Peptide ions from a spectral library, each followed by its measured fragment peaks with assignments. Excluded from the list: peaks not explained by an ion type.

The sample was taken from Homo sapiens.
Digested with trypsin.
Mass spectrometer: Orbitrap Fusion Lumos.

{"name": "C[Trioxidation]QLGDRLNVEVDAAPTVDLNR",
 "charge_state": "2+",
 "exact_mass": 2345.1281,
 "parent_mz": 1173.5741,
 "ms2": [[175.119,10,"y1"],[272.135,2,"y2-NH3"],[289.162,5,"y2"],[329.157,2,"int. GDR"],[402.246,25,"y3"],[442.240,6,"int. LGDR"],[517.273,12,"y4"],[616.341,4,"y5"],[721.292,4,"b6"],[797.421,4,"y7-NH3"],[814.441,44,"y7"],[834.377,3,"b7"],[882.969,2,"y16-NH3^2+"],[883.464,5,"y16-NH3^2+ isotope"],[885.478,14,"y8"],[891.479,23,"y16^2+"],[948.424,2,"b8"],[948.992,9,"y17^2+"],[949.496,12,"y17^2+ isotope"],[956.515,33,"y9"],[968.495,4,"y18-H2O^2+"],[977.502,78,"y18^2+"],[1025.036,5,"y19-H2O^2+"],[1025.537,9,"y19-NH3^2+"],[1030.471,2,"b9-NH3"],[1034.045,100,"y19^2+"],[1047.491,2,"b9"],[1071.543,13,"y10"],[1089.071,7,"y20-H2O^2+"],[1089.563,22,"y20-NH3^2+"],[1098.074,44,"y20^2+"],[1164.567,4,"prec-H2O^2+"],[1170.611,8,"y11"],[1176.533,3,"b10"],[1299.653,10,"y12"],[1390.630,2,"b12"],[1398.725,5,"y13"],[1512.765,6,"y14"],[1532.700,3,"b14"],[1625.841,3,"y15"]]}
ID confidence: 90%